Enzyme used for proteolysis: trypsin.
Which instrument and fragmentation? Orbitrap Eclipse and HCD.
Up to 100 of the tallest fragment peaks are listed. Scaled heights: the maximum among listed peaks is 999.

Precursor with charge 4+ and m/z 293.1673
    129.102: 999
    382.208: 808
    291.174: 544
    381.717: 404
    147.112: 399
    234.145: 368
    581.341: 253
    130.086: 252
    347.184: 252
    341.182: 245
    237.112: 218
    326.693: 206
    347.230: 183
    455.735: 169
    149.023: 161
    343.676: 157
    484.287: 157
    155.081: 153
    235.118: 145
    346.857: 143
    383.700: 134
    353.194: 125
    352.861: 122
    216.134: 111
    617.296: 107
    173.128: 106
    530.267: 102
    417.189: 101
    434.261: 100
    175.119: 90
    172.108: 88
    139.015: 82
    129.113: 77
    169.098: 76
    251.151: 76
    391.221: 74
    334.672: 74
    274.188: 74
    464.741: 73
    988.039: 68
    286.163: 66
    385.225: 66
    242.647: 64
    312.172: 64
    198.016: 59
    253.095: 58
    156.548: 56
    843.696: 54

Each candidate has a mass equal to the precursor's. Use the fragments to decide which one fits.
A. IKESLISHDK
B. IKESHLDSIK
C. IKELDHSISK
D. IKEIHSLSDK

C

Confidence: almost certain, 99%
Fragment annotation:
| m/z | ion |
|---|---|
| 147.11 | y(1) |
| 234.15 | y(2) |
| 347.23 | y(3) |
| 434.26 | y(4) |
| 286.16 | y(5)(2+) |
| 343.68 | y(6)(2+) |
| 464.74 | y(8)(2+) |
| 352.86 | y(9)(3+) |
| 129.10 | y(1)-18 |
| 130.09 | y(1)-17 |
| 216.13 | y(2)-18 |
| 334.67 | y(6)-18(2+) |
| 455.74 | y(8)-18(2+) |
| 353.19 | y(9)(3+) iso1 |